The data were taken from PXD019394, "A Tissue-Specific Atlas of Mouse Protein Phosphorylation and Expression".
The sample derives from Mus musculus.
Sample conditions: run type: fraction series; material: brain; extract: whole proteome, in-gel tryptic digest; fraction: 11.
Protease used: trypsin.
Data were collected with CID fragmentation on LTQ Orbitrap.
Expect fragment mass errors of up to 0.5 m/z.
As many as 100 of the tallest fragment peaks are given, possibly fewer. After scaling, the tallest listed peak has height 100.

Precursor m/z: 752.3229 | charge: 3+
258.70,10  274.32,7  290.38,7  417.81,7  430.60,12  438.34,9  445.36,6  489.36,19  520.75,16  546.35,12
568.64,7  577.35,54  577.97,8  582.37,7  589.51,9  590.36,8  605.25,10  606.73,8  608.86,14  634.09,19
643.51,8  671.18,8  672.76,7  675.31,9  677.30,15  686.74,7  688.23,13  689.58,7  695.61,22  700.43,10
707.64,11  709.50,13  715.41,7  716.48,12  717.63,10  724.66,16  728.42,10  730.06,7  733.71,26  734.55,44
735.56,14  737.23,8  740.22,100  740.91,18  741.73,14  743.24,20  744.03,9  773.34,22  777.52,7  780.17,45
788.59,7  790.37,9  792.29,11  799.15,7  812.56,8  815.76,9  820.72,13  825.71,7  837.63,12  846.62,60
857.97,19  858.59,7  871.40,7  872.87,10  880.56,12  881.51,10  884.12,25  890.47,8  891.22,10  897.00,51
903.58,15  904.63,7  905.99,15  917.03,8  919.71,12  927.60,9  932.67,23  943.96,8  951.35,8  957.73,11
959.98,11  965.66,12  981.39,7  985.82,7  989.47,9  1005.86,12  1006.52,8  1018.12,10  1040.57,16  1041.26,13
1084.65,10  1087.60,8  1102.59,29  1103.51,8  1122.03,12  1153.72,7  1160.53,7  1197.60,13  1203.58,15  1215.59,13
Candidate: EDFATFDYILC[Carbamidomethyl]M[Oxidation]DESNLR, almost certain, 99%
Formula: C97H143N23O35S2 | Monoisotopic mass: 2253.9558 Da | Error: -4.0 ppm | Matched intensity: 27% | Backbone bonds with an ion: 10 of 17 | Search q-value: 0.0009 | Source protein: Low molecular weight phosphotyrosine protein phosphatase (Acp1, Q9D358) | Organism: Mus musculus
Fragment annotation: 489.36 is y4; 880.56 is y7; 1040.57 is y8; 1153.72 is y9; 577.35 is y9(2+); 634.09 is y10(2+); 846.62 is y13(2+); 897.00 is y14(2+); 932.67 is y15(2+); 989.47 is b8; 1102.59 is b9; 1215.59 is b10; 884.12 is b14(2+); 927.60 is b15(2+); 1041.26 is b17(2+); 445.36 is b4-H2O; 546.35 is b5-H2O; 1103.51 is b9 M+1